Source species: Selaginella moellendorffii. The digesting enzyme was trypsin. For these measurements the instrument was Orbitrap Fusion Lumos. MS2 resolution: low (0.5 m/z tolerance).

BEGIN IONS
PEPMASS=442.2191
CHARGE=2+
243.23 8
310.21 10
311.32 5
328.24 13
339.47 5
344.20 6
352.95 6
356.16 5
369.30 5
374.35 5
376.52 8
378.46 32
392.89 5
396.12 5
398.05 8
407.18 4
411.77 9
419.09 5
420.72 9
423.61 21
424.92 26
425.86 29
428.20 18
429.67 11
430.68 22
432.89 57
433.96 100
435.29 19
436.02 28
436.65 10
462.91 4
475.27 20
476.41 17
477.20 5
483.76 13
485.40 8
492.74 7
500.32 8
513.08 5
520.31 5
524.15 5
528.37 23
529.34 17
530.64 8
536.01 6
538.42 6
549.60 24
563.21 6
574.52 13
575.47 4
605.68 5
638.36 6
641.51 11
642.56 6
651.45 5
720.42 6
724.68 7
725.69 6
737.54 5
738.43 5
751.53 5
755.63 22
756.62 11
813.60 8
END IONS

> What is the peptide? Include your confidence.
AGNLW[Dioxidation]YK [good, 90%]

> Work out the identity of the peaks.
| m/z | ion |
|---|---|
| 310.21 | y2+ +YK |
| 528.37 | y3+ +W[Dioxidation] |
| 641.51 | y4+ +L |
| 755.63 | y5+ +N |
| 378.46 | y5++ |
| 243.23 | b3+ +AGN |
| 574.52 | b5+ +LW[Dioxidation] |
| 720.42 | b6-NH3+ |
| 432.89 | precursor-H2O++ |
| 575.47 | b5+ isotope |
| 642.56 | y4+ isotope |
| 756.62 | y5+ isotope |

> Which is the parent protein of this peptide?
Large ribosomal subunit protein uL4 C-terminal domain-containing protein (SELMODRAFT_144235, D8R5D6), residues 373 to 379 (other genes whose proteins hold it: 1).

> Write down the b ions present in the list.
b3 and b5.

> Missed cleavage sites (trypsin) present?
Missed sites: 0.